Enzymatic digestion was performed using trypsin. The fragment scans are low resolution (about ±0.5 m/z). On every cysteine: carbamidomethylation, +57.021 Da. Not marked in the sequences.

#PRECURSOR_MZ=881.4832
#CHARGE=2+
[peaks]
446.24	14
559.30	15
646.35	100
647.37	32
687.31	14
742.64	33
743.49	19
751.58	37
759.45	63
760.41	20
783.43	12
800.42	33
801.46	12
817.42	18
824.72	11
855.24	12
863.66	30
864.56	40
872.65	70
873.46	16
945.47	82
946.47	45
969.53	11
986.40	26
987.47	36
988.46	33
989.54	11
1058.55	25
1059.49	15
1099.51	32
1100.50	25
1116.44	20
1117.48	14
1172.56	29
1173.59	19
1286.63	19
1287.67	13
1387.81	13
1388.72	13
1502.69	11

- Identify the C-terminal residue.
  The residue is lysine (K).

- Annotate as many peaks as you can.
  446.24 (y4); 559.30 (y5 +L); 646.35 (y6 +S); 759.45 (y7 +I); 945.47 (y8 +W); 1058.55 (y9 +L); 1172.56 (y10 +N); 1286.63 (y11 +N); 1387.81 (y12 +T); 751.58 (y13++ +N); 817.42 (b7); 1116.44 (b9 +WI); 1502.69 (b13); 687.31 (b6-NH3); 986.40 (b8-NH3); 1099.51 (b9-NH3); 872.65 (parent-H2O++); 647.37 (y6 isotope); 760.41 (y7 isotope); 946.47 (y8 isotope); 1059.49 (y9 isotope); 1100.50 (b9-NH3 isotope); 1117.48 (b9 isotope); 1173.59 (y10 isotope); 1287.67 (y11 isotope); 1388.72 (y12 isotope)

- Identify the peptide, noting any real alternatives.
  IFNTNNLWISLDAIK
P(correct): 0.99

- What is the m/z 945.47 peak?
  For m/z 945.47, the assignment is y8: the last 8 residues (WISLDAIK), charge 1+.

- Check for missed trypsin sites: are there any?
  No missed cleavages.

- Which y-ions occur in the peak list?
  y4, y5, y6, y7, y8, y9, y10, y11, y12 and y13.

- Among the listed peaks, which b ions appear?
  b7, b9 and b13.